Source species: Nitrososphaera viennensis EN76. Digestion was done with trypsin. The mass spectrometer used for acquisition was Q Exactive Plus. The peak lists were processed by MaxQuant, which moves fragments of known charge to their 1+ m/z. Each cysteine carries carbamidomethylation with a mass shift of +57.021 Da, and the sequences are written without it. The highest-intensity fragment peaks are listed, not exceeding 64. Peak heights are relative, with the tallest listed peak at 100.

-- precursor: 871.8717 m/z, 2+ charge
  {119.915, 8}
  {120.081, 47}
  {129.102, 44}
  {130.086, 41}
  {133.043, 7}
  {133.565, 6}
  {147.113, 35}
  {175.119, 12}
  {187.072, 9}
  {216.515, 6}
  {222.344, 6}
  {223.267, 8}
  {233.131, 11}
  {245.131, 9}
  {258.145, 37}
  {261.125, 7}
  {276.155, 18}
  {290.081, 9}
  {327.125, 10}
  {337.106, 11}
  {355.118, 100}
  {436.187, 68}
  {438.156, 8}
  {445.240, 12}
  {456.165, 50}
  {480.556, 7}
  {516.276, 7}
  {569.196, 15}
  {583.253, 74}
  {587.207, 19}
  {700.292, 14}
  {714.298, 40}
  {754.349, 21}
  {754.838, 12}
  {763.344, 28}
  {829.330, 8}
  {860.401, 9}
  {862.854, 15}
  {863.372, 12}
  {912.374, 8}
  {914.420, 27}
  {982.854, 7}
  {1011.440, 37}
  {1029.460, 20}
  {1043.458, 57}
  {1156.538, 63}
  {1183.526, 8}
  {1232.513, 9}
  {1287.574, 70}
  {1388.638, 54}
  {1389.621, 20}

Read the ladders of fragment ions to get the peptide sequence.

At charge 2+, a precursor m/z of 871.8717 gives a neutral mass of 1741.729 Da.

y series | from C-terminus | start H2O + H+ (19.018):
y1 147.113: +128.095 = K
y2 276.155: +129.042 = E
y3 436.187: +160.032 = C(+57.02)
y4 583.253: +147.066 = F
y5 714.298: +131.045 = M
y7 914.420: +200.122 = a mass that would fit L/I + S, or T + V
y8 1043.458: +129.038 = E
y9 1156.538: +113.080 = L/I
y10 1287.574: +131.036 = M
y11 1388.638: +101.064 = T
From the end of the y ladder to the whole peptide (MH+): 354.10 = a gap (residues unknown)

b ladder, starting at 1.007 for a proton, read from the N-terminus:
b(n) 355.118: +354.111 = a gap (residues unknown)
b(n) 456.165: +101.047 = T
b(n) 587.207: +131.042 = M
b(n) 700.292: +113.085 = L/I
b(n) 829.330: +129.038 = E
b(n) 1029.460: +200.130 = a mass that would fit L/I + S, or T + V

So far the sequence reads <gap 354.111>TMLE<gap 200.130>MFCEK, with masses in place of the unread parts. Mass does not tell L from I, so L stands for either.

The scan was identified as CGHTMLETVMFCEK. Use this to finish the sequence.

C[Carbamidomethyl]GH accounts for the 354.111 gap (calc. 354.111).
TV accounts for the 200.130 gap (calc. 200.116).
Whole peptide: calculated 1741.730 Da, measured 1741.729.

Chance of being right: 0.99
Ion assignments: 120.081: imm F; 129.102: y1-H2O; 130.086: y1-NH3; 133.043: a1; 147.113: y1; 245.131: int(ML); 258.145: y2-H2O; 276.155: y2; 290.081: int(CE); 327.125: a3; 337.106: b3-H2O; 355.118: b3; 436.187: y3; 438.156: b4-H2O; 456.165: b4; 569.196: b5-H2O; 583.253: y4; 587.207: b5; 700.292: b6; 714.298: y5; 754.349: y12-H2O++; 754.838: y12-NH3++; 763.344: y12++; 829.330: b7; 862.854: precursor-H2O++; 863.372: precursor-NH3++; 912.374: b8-H2O; 914.420: y7; 1011.440: b9-H2O; 1029.460: b9; 1043.458: y8; 1156.538: y9; 1287.574: y10; 1388.638: y11